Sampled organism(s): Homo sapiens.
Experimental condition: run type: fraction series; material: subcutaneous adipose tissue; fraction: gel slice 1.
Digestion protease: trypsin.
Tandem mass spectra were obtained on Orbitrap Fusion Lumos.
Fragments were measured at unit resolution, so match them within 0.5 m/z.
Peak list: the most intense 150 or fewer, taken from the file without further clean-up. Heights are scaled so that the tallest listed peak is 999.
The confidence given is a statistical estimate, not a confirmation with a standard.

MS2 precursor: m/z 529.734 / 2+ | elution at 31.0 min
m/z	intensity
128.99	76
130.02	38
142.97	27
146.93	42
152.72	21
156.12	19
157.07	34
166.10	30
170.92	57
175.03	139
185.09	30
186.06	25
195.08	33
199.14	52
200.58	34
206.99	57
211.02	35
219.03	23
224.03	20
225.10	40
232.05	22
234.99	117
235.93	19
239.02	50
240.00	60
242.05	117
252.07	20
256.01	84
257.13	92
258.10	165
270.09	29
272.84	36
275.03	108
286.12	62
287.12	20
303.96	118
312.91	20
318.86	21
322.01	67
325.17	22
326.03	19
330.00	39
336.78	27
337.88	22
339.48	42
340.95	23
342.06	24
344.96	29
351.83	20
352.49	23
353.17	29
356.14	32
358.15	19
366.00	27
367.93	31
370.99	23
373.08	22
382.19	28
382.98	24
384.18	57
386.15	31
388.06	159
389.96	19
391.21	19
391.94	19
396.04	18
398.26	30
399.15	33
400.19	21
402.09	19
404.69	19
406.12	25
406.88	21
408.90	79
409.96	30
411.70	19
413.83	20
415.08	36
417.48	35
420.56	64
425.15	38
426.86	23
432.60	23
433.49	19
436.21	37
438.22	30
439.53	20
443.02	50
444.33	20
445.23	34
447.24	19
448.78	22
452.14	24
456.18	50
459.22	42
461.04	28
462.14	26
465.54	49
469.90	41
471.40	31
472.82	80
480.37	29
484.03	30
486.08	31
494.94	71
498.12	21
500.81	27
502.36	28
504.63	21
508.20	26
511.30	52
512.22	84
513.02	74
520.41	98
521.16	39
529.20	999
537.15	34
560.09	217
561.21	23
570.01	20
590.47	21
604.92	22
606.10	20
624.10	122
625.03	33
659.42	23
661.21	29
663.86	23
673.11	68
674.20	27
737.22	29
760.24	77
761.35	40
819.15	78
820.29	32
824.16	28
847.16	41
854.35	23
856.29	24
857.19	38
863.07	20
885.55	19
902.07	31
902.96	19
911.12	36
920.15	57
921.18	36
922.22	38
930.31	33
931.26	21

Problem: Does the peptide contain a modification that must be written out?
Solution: Yes: oxidation on M1 and oxidation on M8.

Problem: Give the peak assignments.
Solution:
175.03	y1 +R
537.15	y4 +QSM[Oxidation]
624.10	y5 +S
234.99	b2 +M[Oxidation]S
206.99	a2
520.41	prec-H2O++
625.03	y5 iso1

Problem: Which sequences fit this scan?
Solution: M[Oxidation]SSLSQSM[Oxidation]R
Certainty: confident

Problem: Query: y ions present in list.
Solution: y1, y4 and y5.

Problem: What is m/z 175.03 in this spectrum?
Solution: m/z 175.03 is assigned as y1, that is, the last residue (R), charge 1+.

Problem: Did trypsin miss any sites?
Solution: Zero missed sites.

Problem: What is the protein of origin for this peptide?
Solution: Uveal autoantigen with coiled-coil domains and ankyrin repeats (UACA, Q9BZF9), residues 932 to 940.